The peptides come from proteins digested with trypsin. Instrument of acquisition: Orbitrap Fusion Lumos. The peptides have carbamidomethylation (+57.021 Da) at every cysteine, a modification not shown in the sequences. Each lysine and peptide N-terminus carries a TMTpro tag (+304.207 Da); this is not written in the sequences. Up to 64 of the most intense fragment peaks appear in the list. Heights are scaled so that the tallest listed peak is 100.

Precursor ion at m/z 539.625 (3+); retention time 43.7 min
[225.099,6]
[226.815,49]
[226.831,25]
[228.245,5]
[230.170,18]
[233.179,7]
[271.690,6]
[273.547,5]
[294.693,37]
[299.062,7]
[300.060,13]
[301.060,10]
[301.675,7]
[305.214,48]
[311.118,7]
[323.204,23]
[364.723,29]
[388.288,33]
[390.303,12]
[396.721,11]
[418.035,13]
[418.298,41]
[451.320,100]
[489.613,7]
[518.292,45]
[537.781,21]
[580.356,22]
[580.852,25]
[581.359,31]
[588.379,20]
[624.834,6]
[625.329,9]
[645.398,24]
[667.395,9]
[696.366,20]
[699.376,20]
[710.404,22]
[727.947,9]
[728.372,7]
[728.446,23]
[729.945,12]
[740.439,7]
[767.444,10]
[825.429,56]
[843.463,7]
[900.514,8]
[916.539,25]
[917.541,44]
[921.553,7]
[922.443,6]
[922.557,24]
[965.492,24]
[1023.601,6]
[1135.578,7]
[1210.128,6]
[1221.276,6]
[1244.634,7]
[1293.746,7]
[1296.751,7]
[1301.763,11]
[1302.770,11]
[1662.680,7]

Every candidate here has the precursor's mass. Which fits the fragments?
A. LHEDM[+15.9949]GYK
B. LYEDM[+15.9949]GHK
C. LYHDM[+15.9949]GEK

Candidate B: LYEDM[+15.9949]GHK.

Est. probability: 0.99
Labelled peaks: 294.693 is y2++, 305.214 is tag ion, 323.204 is y3++, 364.723 is y4-CH4SO++, 390.303 is a1, 396.721 is y4++, 418.298 is b1, 451.320 is y1, 518.292 is prec-CH4SO+++, 581.359 is b2, 588.379 is y2, 645.398 is y3, 710.404 is b3, 825.429 is b4, 843.463 is y5-CH4SO, 965.492 is b6-CH4SO